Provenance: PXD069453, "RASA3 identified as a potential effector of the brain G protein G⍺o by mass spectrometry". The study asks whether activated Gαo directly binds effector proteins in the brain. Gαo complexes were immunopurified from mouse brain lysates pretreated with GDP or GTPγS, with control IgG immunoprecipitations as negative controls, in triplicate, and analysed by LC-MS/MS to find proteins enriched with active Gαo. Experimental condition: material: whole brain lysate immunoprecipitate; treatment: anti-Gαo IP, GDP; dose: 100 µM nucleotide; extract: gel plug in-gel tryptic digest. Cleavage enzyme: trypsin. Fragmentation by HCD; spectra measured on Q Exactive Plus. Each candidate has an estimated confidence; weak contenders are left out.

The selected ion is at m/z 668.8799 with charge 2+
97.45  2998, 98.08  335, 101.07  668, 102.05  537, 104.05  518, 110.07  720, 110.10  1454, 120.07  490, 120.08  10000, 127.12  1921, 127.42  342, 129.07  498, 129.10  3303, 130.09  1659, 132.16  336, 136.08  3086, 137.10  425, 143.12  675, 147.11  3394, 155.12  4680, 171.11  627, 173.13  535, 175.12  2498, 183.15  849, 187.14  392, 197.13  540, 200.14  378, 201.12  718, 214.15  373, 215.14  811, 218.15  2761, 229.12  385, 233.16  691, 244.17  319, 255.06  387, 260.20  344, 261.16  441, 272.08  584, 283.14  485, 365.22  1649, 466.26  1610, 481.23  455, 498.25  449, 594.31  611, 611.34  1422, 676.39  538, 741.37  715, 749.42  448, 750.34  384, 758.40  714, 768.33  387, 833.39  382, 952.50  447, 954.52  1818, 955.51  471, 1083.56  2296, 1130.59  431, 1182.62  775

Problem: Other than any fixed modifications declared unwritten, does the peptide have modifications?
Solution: Affirmative: an acetaldehyde adduct on the N-terminus.

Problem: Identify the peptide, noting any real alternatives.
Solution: (+26.02)-KVEDLFLTFAK (90%)

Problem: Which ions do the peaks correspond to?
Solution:
| m/z | ion |
|---|---|
| 102.05 | Imm-E |
| 120.08 | Imm-F |
| 127.12 | a1 |
| 129.10 | y1-H2O |
| 130.09 | y1-NH3 |
| 147.11 | y1 |
| 155.12 | b1 |
| 187.14 | int LT-CO |
| 197.13 | int LT-H2O |
| 200.14 | y2-H2O |
| 201.12 | y2-NH3 |
| 215.14 | int LT |
| 218.15 | y2 |
| 229.12 | int VE |
| 233.16 | int LF-CO |
| 261.16 | int LF |
| 365.22 | y3 |
| 466.26 | y4 |
| 481.23 | b4-NH3 |
| 498.25 | b4 |
| 594.31 | b5-NH3 |
| 611.34 | b5 |
| 741.37 | b6-NH3 |
| 758.40 | b6 |
| 954.52 | y8 |
| 955.51 | b8-NH3 |
| 1083.56 | y9 |
| 1182.62 | y10 |

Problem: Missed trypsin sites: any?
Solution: 1 (after K1).

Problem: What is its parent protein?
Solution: Spectrin alpha chain, non-erythrocytic 1 (Sptan1, P16546), residues 2088 to 2098.